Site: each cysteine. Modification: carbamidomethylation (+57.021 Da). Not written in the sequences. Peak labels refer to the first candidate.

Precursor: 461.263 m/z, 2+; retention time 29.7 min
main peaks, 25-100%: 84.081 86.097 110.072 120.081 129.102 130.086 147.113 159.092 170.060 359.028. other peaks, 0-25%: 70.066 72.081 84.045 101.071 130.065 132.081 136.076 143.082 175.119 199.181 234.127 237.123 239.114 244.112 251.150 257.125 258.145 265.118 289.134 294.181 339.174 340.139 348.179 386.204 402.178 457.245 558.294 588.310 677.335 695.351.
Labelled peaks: 147.113 (y1), 294.181 (y2), 457.245 (y3), 558.294 (y4), 695.351 (y5), 348.179 (y5²⁺), 129.102 (y1-H2O), 130.086 (y1-NH3), 677.335 (y5-H2O), 339.174 (y5-H2O²⁺), 199.181 (a2), 237.123 (internal-TY-CO), 239.114 (internal-HT), 251.150 (internal-LH), 265.118 (internal-TY), 402.178 (internal-HTY), 84.081 (K-NH3 immonium), 86.097 (L/I immonium), 110.072 (H immonium), 120.081 (F immonium), 136.076 (Y immonium)
ID: LLHTYFK (0.99)
Calculated mass: 920.5120 Da
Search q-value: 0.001
Order not fixed by the main ion series: none

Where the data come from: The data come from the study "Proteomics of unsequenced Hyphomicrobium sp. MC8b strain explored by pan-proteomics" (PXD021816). Sample: Hyphomicrobium sp. MC8b. Sample conditions: strain: MC8b; material: cells; medium: mineral minimal medium; time: exponential phase; genome: PRJEB40967. Proteolysis: trypsin. The spectra were recorded on Q Exactive HF.